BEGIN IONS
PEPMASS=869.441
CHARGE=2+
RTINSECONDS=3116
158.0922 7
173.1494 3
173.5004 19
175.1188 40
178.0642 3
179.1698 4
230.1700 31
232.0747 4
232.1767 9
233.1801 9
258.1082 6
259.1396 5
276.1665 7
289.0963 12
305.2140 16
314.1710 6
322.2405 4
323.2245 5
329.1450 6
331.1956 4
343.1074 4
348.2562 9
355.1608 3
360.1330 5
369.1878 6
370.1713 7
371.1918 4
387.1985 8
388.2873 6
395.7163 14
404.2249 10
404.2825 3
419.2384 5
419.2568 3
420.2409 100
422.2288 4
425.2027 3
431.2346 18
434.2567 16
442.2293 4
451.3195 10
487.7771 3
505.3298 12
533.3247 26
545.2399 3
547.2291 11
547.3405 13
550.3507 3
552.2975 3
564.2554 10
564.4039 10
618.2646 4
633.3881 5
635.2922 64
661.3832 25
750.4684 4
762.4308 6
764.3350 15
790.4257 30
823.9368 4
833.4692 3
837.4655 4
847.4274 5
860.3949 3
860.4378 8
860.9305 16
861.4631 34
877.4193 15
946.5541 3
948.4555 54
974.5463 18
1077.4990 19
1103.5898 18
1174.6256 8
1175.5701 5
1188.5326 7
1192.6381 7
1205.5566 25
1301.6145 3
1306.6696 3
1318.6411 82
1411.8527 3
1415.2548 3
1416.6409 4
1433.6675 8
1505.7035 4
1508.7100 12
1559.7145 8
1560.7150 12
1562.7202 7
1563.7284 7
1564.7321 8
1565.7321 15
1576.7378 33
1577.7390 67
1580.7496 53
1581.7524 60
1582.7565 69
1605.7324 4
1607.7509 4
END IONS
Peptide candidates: {"(+304.21)-DIQEALEAC(+57.02)QTR": 0.99}
Mods: a TMTpro tag on the N-terminus and carbamidomethylation on C9 | Chemical formula: C65[13C]7H121N19[15N]2O26S | Calculated mass: 1736.8688 Da | Explained intensity: 54% | Cleavages seen: 11 of 11 | Organism: Rattus norvegicus | Observed mass: 1736.867 Da
Peak identities:
158.0922	y1-NH3
175.1188	y1
232.0747	internal-AC(+57.02)
258.1082	internal-QE
259.1396	y2-NH3
276.1665	y2
289.0963	internal-C(+57.02)Q
305.2140	intact tag
314.1710	internal-EAL
329.1450	internal-QEA
360.1330	internal-AC(+57.02)Q
371.1918	internal-IQE
387.1985	y3-NH3
404.2249	y3
420.2409	b1
442.2293	internal-IQEA
505.3298	a2
533.3247	b2
547.2291	y4-NH3
564.2554	y4
618.2646	y5-NH3
633.3881	a3
635.2922	y5
661.3832	b3
762.4308	a4
764.3350	y6
790.4257	b4
833.4692	a5
860.3949	y7-NH3
860.4378	prec-H2O^2
860.9305	prec-NH3^2
861.4631	b5
877.4193	y7
946.5541	a6
948.4555	y8
974.5463	b6
1077.4990	y9
1103.5898	b7
1174.6256	b8
1188.5326	y10-NH3
1205.5566	y10
1301.6145	y11-NH3
1318.6411	y11

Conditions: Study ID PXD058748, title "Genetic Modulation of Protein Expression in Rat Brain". Sample origin: Rattus norvegicus. Protein digestion was performed with trypsin. MS instrument: Orbitrap Fusion | fragmentation: HCD.